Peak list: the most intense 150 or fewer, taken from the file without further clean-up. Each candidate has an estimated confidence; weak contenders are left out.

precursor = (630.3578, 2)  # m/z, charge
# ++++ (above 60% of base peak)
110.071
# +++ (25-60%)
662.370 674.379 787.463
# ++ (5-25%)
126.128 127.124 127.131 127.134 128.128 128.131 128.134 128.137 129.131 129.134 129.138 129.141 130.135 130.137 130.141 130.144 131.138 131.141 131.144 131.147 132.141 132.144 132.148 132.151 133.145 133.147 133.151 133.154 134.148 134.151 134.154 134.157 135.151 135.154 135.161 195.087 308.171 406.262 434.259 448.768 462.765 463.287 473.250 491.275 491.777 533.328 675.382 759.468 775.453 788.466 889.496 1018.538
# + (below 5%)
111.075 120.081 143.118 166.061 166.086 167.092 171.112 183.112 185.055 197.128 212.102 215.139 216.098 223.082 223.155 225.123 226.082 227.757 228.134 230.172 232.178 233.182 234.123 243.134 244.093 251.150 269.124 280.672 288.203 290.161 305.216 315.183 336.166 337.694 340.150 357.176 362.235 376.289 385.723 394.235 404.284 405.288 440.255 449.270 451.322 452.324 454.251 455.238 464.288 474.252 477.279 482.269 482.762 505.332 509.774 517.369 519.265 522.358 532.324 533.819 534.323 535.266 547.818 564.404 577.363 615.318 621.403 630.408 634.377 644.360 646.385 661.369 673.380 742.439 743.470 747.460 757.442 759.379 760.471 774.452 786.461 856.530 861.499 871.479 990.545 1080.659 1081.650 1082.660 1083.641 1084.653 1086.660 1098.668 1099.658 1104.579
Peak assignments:
  110.07 immonium H
  111.08 immonium H iso1
  120.08 immonium F
  126.13 reporter ion
  127.12 reporter ion
  127.13 reporter ion
  127.13 reporter ion
  128.13 reporter ion
  128.13 reporter ion
  128.13 reporter ion
  128.14 reporter ion
  129.13 reporter ion
  129.13 reporter ion
  129.14 reporter ion
  129.14 reporter ion
  130.14 reporter ion
  130.14 reporter ion
  130.14 reporter ion
  130.14 reporter ion
  131.14 reporter ion
  131.14 reporter ion
  131.14 reporter ion
  131.15 reporter ion
  132.14 reporter ion
  132.14 reporter ion
  132.15 reporter ion
  132.15 reporter ion
  133.15 reporter ion
  133.15 reporter ion
  133.15 reporter ion
  133.15 reporter ion
  134.15 reporter ion
  134.15 reporter ion
  134.15 reporter ion
  134.16 reporter ion
  135.15 reporter ion
  135.15 reporter ion
  135.16 reporter ion
  143.12 int. GL-CO
  166.09 y(1)
  167.09 int. HG-CO
  171.11 int. GL
  195.09 int. HG
  212.10 int. PN
  223.16 int. LH-CO
  228.13 int. NL
  251.15 int. LH
  269.12 int. GPN
  305.22 whole tag
  308.17 int. LHG
  406.26 b(1)
  454.25 b(6)-NH3++
  455.24 y(4)-H2O
  462.77 b(6)++
  463.29 b(2)
  464.29 b(2) iso1
  473.25 y(4)
  474.25 y(4) iso1
  482.27 b(7)-H2O++
  482.76 b(7)-NH3++
  491.28 b(7)++
  491.78 b(7)++ iso1
  519.27 int. PNLHG
  547.82 b(8)++
  646.39 a(4)
  674.38 b(4)
  675.38 b(4) iso1
  759.47 a(5)
  760.47 a(5) iso1
  787.46 b(5)
  788.47 b(5) iso1
Best hit: [+304.2071]-TGPNLHGLF (prob. 99%)
Molecular formula: C52[13C]7H91N13[15N]2O15
Mass error: +1.3 ppm
Explained intensity: 76%
Bond coverage: 7 of 8
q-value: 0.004
Observed mass: 1258.701 Da
Peptide ends: one end was not made by the enzyme
Order taken from the database: P3-N4

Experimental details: Sampled organism(s): Homo sapiens. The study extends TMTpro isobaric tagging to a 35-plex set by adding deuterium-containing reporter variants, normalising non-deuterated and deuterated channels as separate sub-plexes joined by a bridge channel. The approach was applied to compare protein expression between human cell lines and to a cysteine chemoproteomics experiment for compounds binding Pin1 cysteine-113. Sample details: material: cells. Proteolysis: trypsin. How were the ions fragmented? By HCD.